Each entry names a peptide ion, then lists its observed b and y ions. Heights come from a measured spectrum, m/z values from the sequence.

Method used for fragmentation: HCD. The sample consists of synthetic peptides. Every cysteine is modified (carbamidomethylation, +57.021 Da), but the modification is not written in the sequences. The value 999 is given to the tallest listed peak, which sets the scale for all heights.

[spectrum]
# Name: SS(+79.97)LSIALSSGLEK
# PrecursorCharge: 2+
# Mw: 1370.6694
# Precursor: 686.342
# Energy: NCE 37
Product m/z|intensity|label
147.11|150|y_1
255.04|40|b_2
276.16|180|y_2
389.24|110|y_3
446.26|170|y_4
533.29|260|y_5
620.33|599|y_6
733.41|490|y_7
804.45|999|y_8
917.53|320|y_9
926.42|30|b_9
1004.56|430|y_10
1117.65|30|y_11

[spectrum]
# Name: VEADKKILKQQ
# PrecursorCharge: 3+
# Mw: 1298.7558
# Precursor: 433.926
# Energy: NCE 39
Product m/z|intensity|label
147.08|999|y_1
229.12|728|b_2
275.14|525|y_2
300.16|51|b_3
379.25|51|y_6(2+)
403.23|779|y_3
415.18|34|b_4
443.30|220|y_7(2+)
500.81|85|y_8(2+)
516.31|457|y_4
536.33|119|y_9(2+)
600.85|119|y_10(2+)
629.40|288|y_5
757.49|339|y_6
885.59|34|y_7
1000.61|17|y_8

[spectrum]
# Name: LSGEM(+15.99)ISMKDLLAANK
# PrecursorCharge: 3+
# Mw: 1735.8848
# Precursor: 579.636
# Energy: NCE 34
Product m/z|intensity|label
147.11|607|y_1
201.12|594|b_2
261.16|683|y_2
332.19|493|y_3
403.23|506|y_4
436.76|76|y_8(2+)
516.31|240|y_5
534.22|126|b_5
545.80|152|y_10(2+)
602.34|126|y_11(2+)
629.40|152|y_6
647.31|38|b_6
675.86|266|y_12(2+)
740.38|126|y_13(2+)
744.43|291|y_7
768.89|493|y_14(2+)
812.41|999|y_15(2+)
872.52|215|y_8
1003.56|139|y_9
1090.59|645|y_10
1108.50|63|b_10
1203.68|139|y_11
1221.59|63|b_11

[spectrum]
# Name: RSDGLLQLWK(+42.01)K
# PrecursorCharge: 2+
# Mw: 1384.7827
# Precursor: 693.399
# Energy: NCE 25
Product m/z|intensity|label
147.11|420|y_1
244.14|70|b_2
317.22|899|y_2
359.17|749|b_3
442.25|50|b_8(2+)
503.30|559|y_3
529.27|70|b_5
535.29|40|b_9(2+)
616.38|290|y_4
620.35|480|b_10(2+)
642.36|320|b_6
744.44|200|y_5
770.42|470|b_7
883.50|699|b_8
1027.63|769|y_8
1069.58|999|b_9
1239.68|799|b_10

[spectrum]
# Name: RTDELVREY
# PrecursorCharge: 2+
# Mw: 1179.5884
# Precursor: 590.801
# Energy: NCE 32
Product m/z|intensity|label
182.08|220|y_1
258.16|70|b_2
373.18|879|b_3
435.74|679|b_7(2+)
467.22|130|y_3
500.26|390|b_8(2+)
502.23|539|b_4
566.29|150|y_4
615.31|859|b_5
679.38|380|y_5
714.38|559|b_6
808.42|999|y_6
923.45|390|y_7
1024.49|420|y_8

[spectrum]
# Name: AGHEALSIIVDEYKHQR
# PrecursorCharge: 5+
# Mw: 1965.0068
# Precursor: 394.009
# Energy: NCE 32
Product m/z|intensity|label
175.12|320|y_1
220.62|40|y_3(2+)
266.12|210|b_3
284.67|100|y_4(2+)
303.18|350|y_2
333.66|40|b_7(2+)
366.20|280|y_5(2+)
395.17|340|b_4
430.72|150|y_6(2+)
440.24|999|y_3
466.20|360|b_5
488.24|719|y_7(2+)
537.77|599|y_8(2+)
568.33|440|y_4
579.29|190|b_6
594.31|120|y_9(2+)
666.32|470|b_7
731.39|330|y_5
779.40|80|b_8
860.44|150|y_6
975.46|230|y_7
1074.53|20|y_8